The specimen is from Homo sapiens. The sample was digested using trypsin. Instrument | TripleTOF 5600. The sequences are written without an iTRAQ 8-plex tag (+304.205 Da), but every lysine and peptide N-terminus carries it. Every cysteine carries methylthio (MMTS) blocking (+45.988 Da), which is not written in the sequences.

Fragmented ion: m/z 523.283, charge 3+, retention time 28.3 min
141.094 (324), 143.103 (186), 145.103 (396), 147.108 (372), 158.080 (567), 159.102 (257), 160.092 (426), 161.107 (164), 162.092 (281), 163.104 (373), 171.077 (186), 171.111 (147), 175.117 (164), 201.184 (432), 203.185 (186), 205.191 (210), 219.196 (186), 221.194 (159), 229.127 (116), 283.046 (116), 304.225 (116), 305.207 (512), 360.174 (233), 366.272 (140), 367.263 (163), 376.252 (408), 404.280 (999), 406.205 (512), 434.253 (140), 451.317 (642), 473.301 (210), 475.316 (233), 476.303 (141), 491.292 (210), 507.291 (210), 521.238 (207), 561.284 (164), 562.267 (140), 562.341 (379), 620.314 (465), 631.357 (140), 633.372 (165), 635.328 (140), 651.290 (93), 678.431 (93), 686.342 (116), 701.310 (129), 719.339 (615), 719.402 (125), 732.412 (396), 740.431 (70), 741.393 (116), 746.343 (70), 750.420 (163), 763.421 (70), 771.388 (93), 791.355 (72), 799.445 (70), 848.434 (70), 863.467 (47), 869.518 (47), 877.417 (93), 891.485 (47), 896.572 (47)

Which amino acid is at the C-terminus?
Arginine, R.

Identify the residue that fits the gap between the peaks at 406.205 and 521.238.
The peaks are 115.033 apart, matching aspartate (D) with residue mass 115.027.

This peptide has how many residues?
The peptide has 13 residues.

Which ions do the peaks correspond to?
404.280 b1 | 719.339 y7 | 406.205 y4 | 732.412 b5-H2O | 562.341 b3 | 360.174 y7++ | 473.301 b2-H2O | 521.238 y5 | 175.117 y1 | 750.420 b5 | 701.310 y7-H2O

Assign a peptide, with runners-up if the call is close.
VSASTVPTDGSSR
How sure: 0.90

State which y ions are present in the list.
y1, y4, y5 and y7.

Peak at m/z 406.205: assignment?
That peak, m/z 406.205, is y4: the last 4 residues (GSSR), charge 1+.

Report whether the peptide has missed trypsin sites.
No missed sites.

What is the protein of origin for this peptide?
Mitochondrial antiviral-signaling protein (MAVS, Q7Z434), residues 372 to 384.